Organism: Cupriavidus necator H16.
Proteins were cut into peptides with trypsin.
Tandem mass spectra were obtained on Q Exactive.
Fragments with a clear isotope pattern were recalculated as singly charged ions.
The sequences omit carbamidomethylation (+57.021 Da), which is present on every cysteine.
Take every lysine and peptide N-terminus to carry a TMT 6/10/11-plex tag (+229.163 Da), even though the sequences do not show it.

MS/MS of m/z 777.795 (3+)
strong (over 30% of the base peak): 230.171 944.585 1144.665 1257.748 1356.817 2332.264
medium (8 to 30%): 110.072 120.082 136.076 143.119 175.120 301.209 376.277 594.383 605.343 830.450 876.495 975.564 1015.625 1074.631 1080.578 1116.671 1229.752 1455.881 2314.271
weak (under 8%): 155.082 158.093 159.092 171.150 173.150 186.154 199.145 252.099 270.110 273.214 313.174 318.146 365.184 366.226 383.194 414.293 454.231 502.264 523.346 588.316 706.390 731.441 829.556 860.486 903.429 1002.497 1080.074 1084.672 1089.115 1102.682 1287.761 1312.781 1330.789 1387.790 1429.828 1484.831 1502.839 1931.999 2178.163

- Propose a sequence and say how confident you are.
  KLEDAELVVVATPGYLR
Estimated confidence: 99%
Alternatives: none found

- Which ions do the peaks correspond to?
  1144.67 (b6) | 1257.75 (b7) | 944.59 (b4) | 1356.82 (b8) | 230.17 (cleaved tag) | 175.12 (y1) | 975.56 (y9) | 876.50 (y8) | 1116.67 (a6) | 136.08 (imm. Y) | 605.34 (y5) | 1229.75 (a7) | 1015.63 (b5) | 1455.88 (b9) | 1074.63 (y10) | 588.32 (y5-NH3) | 706.39 (y6) | 829.56 (b3) | 318.15 (internal PGY) | 155.08 (internal PG) | 1387.79 (y13) | 171.15 (internal VV-CO) | 158.09 (y1-NH3) | 199.15 (internal VV)

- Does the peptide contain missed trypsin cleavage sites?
  1 missed: after K1.

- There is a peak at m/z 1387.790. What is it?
  m/z 1387.790 is due to y13, that is, the last 13 residues (AELVVVATPGYLR), charge 1+.

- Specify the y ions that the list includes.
  y1, y5, y6, y8, y9, y10 and y13.